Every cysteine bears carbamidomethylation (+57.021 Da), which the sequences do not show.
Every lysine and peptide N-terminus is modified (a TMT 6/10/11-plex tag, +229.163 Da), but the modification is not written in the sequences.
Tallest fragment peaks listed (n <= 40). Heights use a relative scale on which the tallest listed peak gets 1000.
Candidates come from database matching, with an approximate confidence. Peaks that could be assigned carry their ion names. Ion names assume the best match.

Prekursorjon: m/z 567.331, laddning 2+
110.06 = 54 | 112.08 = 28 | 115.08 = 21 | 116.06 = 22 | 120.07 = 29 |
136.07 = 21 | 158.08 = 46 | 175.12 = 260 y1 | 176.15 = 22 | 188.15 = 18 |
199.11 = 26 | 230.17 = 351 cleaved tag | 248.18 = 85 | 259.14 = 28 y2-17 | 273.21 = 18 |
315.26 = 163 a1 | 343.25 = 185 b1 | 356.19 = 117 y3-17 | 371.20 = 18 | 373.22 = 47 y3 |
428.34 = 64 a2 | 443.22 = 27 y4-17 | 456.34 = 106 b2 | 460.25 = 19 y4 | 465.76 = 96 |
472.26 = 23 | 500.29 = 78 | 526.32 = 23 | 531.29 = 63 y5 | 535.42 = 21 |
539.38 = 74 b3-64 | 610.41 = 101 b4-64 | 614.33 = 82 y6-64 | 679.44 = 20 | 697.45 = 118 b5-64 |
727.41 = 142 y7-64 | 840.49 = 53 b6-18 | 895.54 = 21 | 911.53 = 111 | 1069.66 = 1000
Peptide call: LLM[Oxidation]ASPTR (confidence 0.99)
Mods: oxidation on M3; Share of listed intensity explained: 53%; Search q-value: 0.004; Protein: Importin-4 (IPO4, Q8TEX9); Species: Homo sapiens; Measured neutral mass: 1132.647 Da

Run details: The analysed material came from Homo sapiens. Recorded for this sample: material: secretome (cell culture supernatant). The protease used was trypsin. MS/MS acquired on Q Exactive.